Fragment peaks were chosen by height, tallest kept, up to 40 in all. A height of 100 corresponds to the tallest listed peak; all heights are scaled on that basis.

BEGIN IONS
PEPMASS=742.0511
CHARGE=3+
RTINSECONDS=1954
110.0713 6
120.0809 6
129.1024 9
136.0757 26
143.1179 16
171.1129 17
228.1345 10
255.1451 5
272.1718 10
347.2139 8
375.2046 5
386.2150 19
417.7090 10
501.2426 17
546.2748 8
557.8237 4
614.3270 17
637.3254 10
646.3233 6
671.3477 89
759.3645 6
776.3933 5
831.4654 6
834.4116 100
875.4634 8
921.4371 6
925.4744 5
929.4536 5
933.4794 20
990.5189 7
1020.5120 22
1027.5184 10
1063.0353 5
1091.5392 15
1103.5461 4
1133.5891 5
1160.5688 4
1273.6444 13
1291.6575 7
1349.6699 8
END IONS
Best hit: VAGFASDKVTDLSVYGLDNPR, 0.99
PTMs: none | Chemical formula: C98H154N26O33 | Calculated mass: 2223.1172 Da | Precursor error: +6.4 ppm | Bonds covered: 15 of 20 | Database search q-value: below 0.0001
Identified fragments: {"272.1718": "y2", "386.2150": "y3", "501.2426": "y4", "614.3270": "y5", "671.3477": "y6", "834.4116": "y7", "417.7090": "y7^2", "933.4794": "y8", "1020.5120": "y9", "1133.5891": "y10", "1349.6699": "y12", "925.4744": "y17^2", "1027.5184": "y19^2", "1063.0353": "y20^2", "171.1129": "b2", "228.1345": "b3", "375.2046": "b4", "776.3933": "b8", "875.4634": "b9", "1091.5392": "b11", "546.2748": "b11^2", "1291.6575": "b13", "255.1451": "y2-NH3", "759.3645": "b8-NH3", "1273.6444": "b13-H2O", "637.3254": "b13-H2O^2", "143.1179": "a2", "120.0809": "imm. F", "136.0757": "imm. Y"}

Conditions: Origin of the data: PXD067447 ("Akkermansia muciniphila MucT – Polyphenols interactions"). The sample comes from Akkermansia muciniphila ATCC BAA-835. Experimental condition: strain: MucT (ATCC BAA-835); material: cells; medium: basal medium; treatment: vehicle control; time: 12 h. Cleavage enzyme: trypsin. Acquisition details: instrument Orbitrap Exploris 480, fragmentation HCD.